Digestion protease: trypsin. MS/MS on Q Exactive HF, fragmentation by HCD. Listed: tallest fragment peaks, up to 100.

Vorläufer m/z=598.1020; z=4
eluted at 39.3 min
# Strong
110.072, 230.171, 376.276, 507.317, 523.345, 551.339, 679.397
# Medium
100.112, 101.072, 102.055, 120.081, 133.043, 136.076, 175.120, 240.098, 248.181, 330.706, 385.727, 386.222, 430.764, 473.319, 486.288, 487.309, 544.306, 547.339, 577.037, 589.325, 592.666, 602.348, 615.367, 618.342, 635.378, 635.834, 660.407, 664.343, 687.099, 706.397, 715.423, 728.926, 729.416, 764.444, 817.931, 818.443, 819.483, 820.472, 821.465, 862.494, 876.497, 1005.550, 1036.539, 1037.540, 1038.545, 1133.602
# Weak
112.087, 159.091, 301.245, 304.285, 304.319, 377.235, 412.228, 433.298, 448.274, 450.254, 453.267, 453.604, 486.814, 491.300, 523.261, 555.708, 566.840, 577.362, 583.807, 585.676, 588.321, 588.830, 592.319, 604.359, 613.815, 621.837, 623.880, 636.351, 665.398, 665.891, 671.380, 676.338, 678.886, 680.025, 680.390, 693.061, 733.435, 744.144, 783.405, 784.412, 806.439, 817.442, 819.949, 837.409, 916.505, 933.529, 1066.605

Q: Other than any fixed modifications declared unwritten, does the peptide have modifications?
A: Affirmative: a TMT 6/10/11-plex tag on the N-terminus, a TMT 6/10/11-plex tag on K1 and a TMT 6/10/11-plex tag on K15.

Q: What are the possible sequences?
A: (+229.16)-K(+229.16)DSAIQQQVANLQMK(+229.16) (0.99)

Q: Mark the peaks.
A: immonium Q = 101.072; intact tag = 230.171; y1 = 376.276; b4^2 = 430.764; b5^2 = 487.309; y2 = 507.317; b6^2 = 551.339; b7^2 = 615.367; y3-17 = 618.342; y3 = 635.378; y9-17^2 = 636.351; b8^2 = 679.397; b9^2 = 728.926; b10^2 = 764.444; b11^2 = 821.465; y5 = 862.494; y6-17 = 916.505; y6 = 933.529

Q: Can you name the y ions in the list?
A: y1, y2, y3, y5 and y6.

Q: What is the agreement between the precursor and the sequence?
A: The m/z should be 598.1015 in theory, so the error is +0.9 ppm.

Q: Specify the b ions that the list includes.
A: b4, b5, b6, b7, b8, b9, b10 and b11.